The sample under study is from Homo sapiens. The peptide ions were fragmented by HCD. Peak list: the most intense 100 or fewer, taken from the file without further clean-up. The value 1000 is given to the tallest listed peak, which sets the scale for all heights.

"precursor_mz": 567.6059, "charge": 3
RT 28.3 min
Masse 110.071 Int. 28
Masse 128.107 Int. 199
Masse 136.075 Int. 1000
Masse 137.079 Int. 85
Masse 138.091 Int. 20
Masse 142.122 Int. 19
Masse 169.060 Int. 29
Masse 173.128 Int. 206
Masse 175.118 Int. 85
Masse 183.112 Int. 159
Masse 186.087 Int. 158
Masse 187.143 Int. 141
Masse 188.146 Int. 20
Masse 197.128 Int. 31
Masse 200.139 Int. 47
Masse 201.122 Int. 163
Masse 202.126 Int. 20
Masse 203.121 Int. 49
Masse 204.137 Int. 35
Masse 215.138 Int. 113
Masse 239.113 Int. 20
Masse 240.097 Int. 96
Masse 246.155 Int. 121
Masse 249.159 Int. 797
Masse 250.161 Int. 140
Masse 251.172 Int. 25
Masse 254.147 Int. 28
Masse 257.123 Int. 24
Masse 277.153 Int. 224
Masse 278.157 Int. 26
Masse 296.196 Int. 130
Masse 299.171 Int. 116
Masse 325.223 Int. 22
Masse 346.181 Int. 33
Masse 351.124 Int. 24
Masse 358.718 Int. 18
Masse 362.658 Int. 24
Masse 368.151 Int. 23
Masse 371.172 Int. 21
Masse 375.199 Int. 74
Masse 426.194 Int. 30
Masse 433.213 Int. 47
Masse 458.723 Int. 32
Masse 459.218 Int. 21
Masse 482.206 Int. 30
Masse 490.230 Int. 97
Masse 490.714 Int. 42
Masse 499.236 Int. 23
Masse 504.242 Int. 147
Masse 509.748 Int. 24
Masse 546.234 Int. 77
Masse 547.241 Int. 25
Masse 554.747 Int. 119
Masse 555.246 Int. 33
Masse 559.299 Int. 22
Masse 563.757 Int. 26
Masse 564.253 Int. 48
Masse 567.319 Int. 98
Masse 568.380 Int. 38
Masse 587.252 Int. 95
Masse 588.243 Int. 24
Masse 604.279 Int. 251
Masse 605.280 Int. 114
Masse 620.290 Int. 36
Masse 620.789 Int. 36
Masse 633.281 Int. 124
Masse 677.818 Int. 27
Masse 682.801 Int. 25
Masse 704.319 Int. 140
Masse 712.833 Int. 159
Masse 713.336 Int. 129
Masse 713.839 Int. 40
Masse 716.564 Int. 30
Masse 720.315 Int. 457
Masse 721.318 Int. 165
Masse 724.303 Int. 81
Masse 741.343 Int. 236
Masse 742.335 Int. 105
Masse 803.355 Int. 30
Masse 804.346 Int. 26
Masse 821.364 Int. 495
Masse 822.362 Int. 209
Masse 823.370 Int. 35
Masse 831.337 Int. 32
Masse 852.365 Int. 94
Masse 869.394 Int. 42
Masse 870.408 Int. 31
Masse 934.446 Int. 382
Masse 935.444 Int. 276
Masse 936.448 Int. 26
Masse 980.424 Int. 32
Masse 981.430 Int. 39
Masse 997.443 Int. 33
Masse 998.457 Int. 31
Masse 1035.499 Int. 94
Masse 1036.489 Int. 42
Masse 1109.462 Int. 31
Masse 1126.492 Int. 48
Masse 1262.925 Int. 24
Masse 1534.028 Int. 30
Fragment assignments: y3+ 346.181, y4+ 433.213, y6+ 604.279, y7+ 741.343, y7++ 371.172, y8+ 869.394, y9+ 997.443, y9++ 499.236, y10+ 1126.492, y10++ 563.757, y11++ 620.290, y13++ 712.833, b2+ 277.153, y6-NH3+ 587.252, y7-NH3+ 724.303, y7-NH3++ 362.658, y8-NH3+ 852.365, y8-H2O++ 426.194, y9-NH3+ 980.424, y9-H2O++ 490.230, y9-NH3++ 490.714, y10-NH3+ 1109.462, y10-H2O++ 554.747, y13-NH3++ 704.319, a2+ 249.159, internal AN 186.087, internal QQ 257.123, internal LAN 299.171, imm H 110.071, imm Y 136.075, imm Y iso1 137.079, a2+ iso1 250.161, b2+ iso1 278.157, y10-H2O++ iso1 555.246, y6+ iso1 605.280, y11++ iso1 620.789, y13++ iso1 713.336, y13++ iso2 713.839, y9-NH3+ iso1 981.430
Possible sequences:
#1 YLANIEQQHGNSGRN 98%
Chemical formula: C70H109N25O25
Precursor error: -4.0 ppm
Matched intensity: 48%
Bond coverage: 9 of 14